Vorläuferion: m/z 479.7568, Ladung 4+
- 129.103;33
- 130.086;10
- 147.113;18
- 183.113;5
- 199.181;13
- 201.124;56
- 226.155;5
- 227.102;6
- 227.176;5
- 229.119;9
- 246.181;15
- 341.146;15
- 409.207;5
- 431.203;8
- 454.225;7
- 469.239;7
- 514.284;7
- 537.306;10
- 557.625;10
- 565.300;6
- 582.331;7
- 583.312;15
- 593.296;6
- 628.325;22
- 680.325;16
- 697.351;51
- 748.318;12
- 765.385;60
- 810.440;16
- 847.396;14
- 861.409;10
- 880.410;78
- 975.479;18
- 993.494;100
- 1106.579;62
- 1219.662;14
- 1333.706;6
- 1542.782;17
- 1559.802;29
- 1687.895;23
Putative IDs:
- DLKPENLLLDHNMHVK - 99%
Modifications: none | Formula: C84H138N24O25S | Monoisotopic mass: 1914.9986 Da | Mass error: -0.2 ppm | Bonds covered: 12 of 15
Peak labels: 147.113 is y1 | 246.181 is y2 | 514.284 is y4 | 628.325 is y5 | 765.385 is y6 | 880.410 is y7 | 993.494 is y8 | 1106.579 is y9 | 1219.662 is y10 | 1333.706 is y11 | 1559.802 is y13 | 1687.895 is y14 | 229.119 is b2 | 583.312 is b5 | 697.351 is b6 | 810.440 is b7 | 129.103 is y1-H2O | 130.086 is y1-NH3 | 975.479 is y8-H2O | 1542.782 is y13-NH3 | 565.300 is b5-H2O | 680.325 is b6-NH3 | 201.124 is a2 | 199.181 is int. LL-CO | 226.155 is int. KP | 227.102 is int. PE | 227.176 is int. LL | 341.146 is int. PEN | 469.239 is int. KPEN

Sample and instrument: The study covers Spodoptera frugiperda and Trichoplusia ni. Enzyme: trypsin. Fragment peaks have been charge-reduced to 1+ wherever their charge could be determined.